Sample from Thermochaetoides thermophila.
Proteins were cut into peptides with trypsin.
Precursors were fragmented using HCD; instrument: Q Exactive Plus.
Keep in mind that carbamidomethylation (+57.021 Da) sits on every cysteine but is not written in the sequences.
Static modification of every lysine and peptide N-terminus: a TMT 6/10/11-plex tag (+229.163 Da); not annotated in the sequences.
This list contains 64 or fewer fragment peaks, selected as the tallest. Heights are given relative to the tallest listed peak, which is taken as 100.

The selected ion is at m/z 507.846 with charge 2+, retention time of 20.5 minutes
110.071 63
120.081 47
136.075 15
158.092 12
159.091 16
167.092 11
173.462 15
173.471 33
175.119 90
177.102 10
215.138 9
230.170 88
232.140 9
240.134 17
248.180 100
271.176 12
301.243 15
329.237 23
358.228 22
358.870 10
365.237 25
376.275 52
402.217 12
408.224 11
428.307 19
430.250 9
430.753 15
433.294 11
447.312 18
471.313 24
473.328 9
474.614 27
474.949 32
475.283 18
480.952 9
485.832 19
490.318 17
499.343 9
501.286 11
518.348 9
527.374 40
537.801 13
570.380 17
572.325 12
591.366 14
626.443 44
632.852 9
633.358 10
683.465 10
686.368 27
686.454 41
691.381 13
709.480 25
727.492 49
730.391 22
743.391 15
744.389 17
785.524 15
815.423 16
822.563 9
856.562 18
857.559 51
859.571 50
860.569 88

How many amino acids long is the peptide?
Its length is 7 residues.

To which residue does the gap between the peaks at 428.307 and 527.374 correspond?
A gap of 99.067 fits valine (V), residue mass 99.068.

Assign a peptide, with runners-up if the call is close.
VVVVTIR
Posterior probability: 0.99

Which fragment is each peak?
175.119 -> y(1) +R, 686.454 -> y(6), 329.237 -> b(1) +V, 428.307 -> b(2) +V, 527.374 -> b(3) +V, 626.443 -> b(4) +V, 727.492 -> b(5) +T, 158.092 -> y(1)-NH3, 271.176 -> y(2)-NH3, 709.480 -> b(5)-H2O, 822.563 -> b(6)-H2O, 301.243 -> a(1), 230.170 -> whole tag

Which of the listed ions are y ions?
y1 and y6.

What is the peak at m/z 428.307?
m/z 428.307 is identified as b(2), representing the first 2 residues (VV), charge 1+.